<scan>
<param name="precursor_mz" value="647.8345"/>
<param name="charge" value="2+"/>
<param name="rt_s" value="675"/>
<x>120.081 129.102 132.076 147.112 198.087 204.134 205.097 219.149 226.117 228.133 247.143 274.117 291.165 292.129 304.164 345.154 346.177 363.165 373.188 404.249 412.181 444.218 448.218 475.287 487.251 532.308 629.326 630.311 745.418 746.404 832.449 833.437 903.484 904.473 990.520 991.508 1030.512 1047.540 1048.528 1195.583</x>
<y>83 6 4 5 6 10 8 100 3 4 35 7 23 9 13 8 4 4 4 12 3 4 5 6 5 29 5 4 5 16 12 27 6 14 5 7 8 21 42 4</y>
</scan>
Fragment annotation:
120.081  immonium F
129.102  y1-18
147.112  y1
204.134  y2
205.097  int. FG
219.149  a2
247.143  b2
274.117  int. FGS-18
291.165  y3
292.129  int. FGS
304.164  b3
363.165  int. FGSA
373.188  b4-18
404.249  y4
444.218  b5-18
475.287  y5
487.251  y11-18(2+)
532.308  y6
629.326  y7-18
630.311  y7-17
746.404  y8
833.437  y9
904.473  y10
991.508  y11
1030.512  y12-18
1048.528  y12
1195.583  y13
Match: VFGSASVN(+0.98)GALSGK, 0.95
Modifications: deamidation on N8
Formula: C56H91N15O20
Error: -1.6 ppm
Share of listed intensity explained: 85%
Bonds covered: 12 of 13
Protein's organism: Dictyostelium discoideum
Precursor neutral mass: 1293.654 Da
Order not fixed by the main ion series: V7-N8

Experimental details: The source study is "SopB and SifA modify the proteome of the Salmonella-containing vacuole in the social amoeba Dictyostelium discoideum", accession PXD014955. Organisms in this study: Dictyostelium discoideum and Salmonella enterica subsp. enterica serovar Typhimurium str. 14028S. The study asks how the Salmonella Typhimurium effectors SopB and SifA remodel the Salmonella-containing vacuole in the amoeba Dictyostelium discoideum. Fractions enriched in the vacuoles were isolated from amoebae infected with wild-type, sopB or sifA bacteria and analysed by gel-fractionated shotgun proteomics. Experimental condition: fraction: gel slice 6. Digestion enzyme: trypsin. Instrument used: Q Exactive. Fragmentation used: HCD.